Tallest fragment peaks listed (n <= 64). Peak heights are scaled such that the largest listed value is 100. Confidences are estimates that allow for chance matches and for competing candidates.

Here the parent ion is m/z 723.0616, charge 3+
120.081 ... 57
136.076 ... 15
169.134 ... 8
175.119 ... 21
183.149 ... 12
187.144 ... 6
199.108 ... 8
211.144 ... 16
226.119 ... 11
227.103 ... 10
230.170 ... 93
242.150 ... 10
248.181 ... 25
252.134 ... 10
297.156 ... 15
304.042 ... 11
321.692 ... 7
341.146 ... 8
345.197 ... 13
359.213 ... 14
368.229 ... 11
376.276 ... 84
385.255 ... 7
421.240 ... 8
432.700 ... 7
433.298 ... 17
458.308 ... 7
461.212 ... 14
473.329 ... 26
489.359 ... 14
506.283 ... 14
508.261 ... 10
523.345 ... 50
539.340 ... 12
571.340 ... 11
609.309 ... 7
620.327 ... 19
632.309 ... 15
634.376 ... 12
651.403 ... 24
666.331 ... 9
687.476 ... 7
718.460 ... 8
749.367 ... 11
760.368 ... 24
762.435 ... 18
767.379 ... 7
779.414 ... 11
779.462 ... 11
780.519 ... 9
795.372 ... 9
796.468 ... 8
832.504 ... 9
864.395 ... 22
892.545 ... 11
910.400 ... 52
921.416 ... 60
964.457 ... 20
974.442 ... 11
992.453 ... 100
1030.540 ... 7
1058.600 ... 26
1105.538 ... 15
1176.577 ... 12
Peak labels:
y1 +K(tmt) 376.276
y2 +F 523.345
y3 +Q 651.403
y4 +Q 779.462
y5 +L 892.545
b1 +(tmt)-E 359.213
b2 +F 506.283
b3 +N 620.327
b4 +E 749.367
b5 +D 864.395
b6 +G 921.416
b7 +A 992.453
b8 +L 1105.538
b9 +A 1176.577
y3-NH3 634.376
y4-NH3 762.435
b7-H2O 974.442
a7 964.457
internal LQ 242.150
immonium F 120.081
intact tag 230.170
Putative peptide: (tmt)-EFNEDGALAVLQQFK(tmt)
Reliability: 0.99
Mods: a TMT 6/10/11-plex tag on the N-terminus and a TMT 6/10/11-plex tag on K15; Chemical formula: C93[13C]8H157N21[15N]2O29; Error: -4.5 ppm; Matched intensity: 55%; Backbone bonds with an ion: 14 of 14; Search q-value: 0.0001; Protein match: Heterogeneous nuclear ribonucleoprotein Q (Syncrip, Q7TMK9); Residues: 67-81; Observed mass: 2166.163 Da

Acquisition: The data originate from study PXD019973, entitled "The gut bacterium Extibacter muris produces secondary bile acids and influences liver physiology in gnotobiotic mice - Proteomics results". Sample species: Mus musculus. Sample details: material: liver. Protein digestion was performed with trypsin. Data were collected on Q Exactive HF.